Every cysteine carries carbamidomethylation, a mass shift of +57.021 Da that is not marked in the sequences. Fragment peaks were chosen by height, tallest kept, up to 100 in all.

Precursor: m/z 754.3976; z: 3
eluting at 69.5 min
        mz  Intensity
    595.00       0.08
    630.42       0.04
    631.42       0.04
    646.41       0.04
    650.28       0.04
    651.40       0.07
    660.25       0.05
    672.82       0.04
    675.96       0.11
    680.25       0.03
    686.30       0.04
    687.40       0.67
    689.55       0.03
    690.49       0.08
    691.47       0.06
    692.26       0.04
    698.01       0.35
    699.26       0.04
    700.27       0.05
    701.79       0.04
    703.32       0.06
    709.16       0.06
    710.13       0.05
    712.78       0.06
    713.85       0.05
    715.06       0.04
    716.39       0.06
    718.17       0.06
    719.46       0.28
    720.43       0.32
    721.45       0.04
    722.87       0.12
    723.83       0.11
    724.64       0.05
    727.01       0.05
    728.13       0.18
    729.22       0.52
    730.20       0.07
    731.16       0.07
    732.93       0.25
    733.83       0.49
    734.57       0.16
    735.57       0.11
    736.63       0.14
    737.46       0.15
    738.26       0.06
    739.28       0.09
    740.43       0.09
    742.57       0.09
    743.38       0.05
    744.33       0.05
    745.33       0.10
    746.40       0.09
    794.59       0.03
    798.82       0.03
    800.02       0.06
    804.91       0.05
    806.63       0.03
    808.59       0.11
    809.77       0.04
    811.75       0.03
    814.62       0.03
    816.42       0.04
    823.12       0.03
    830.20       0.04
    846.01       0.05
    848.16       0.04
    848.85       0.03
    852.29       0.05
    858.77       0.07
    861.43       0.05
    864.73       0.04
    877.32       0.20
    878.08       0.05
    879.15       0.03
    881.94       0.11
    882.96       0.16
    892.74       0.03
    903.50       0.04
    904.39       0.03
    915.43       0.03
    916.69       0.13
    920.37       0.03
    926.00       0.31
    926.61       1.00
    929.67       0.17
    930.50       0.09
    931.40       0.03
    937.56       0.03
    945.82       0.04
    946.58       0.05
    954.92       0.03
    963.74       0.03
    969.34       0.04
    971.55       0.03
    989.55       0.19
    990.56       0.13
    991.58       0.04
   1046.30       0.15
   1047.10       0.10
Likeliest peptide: AVLSQFQADLDNLEKEITAR
Probability: 90%
PTMs: none
Molecular formula: C98H161N27O34
Calculated monoisotopic mass: 2260.1699 Da
Mass error: +0.5 ppm
Intensity explained: 9%
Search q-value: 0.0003
Measured neutral mass: 2260.171 Da
Fragment ions: 698.01 y(18)^3+, 989.55 y(17)^2+, 1046.30 y(18)^2+, 881.94 y(15)^2+, 808.59 y(14)^2+, 646.41 b(6)

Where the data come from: Peptides were generated by digestion with trypsin. MS2 fragmentation method: CID. Fragment masses are of low resolution, good to about 0.5 m/z.